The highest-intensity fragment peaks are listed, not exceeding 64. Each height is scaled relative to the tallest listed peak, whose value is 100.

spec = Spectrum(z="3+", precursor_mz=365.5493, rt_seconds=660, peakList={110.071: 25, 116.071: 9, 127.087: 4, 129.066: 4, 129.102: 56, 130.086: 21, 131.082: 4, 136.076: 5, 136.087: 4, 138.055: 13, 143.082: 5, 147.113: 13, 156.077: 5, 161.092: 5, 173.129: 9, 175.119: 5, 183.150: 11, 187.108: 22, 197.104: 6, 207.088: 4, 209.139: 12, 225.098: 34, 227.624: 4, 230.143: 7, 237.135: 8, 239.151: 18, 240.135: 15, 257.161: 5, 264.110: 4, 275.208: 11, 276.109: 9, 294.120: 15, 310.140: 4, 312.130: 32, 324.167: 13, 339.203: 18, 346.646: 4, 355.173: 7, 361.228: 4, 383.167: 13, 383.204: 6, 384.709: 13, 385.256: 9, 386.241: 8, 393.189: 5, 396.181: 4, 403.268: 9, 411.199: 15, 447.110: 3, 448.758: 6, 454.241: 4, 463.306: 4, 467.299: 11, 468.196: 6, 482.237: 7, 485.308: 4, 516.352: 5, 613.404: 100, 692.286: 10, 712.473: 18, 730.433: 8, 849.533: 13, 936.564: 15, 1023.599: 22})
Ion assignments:
y1 +K: 147.113
y2 +K: 275.208
y3 +Q: 403.268
y4 +I: 516.352
y5 +P: 613.404
y6 +V: 712.473
y7 +H: 849.533
y8 +S: 936.564
y9 +S: 1023.599
b4: 383.167
b5 +V: 482.237
y1-18: 129.102
y1-17: 130.086
y3-18: 385.256
y3-17: 386.241
a2: 131.082
a4: 355.173
a5: 454.241
int SSH-18: 294.120
int SSH: 312.130
int SHV: 324.167
int PIQ: 339.203
int SSHV: 411.199
int PIQK: 467.299
immonium H: 110.071
Sequence: ASSHVPIQKK
Estimated confidence: 99%
Modified residues: none | Chemical formula: C48H83N15O14 | Monoisotopic mass: 1093.6244 Da | Precursor error: +1.5 ppm | Backbone bonds with an ion: 9 of 9 | Taxon: Homo sapiens | Measured neutral mass: 1093.626 Da

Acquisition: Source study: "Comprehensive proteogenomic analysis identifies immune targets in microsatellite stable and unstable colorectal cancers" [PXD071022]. The sample was sourced from Homo sapiens. Recorded for this sample: material: primary tumor tissue (colon); clinical group: colorectal adenocarcinoma; extract: HLA class I peptides (W6/32 immunoprecipitation). Which protease was used? None; the peptides were measured undigested. The instrument used was Orbitrap Ascend.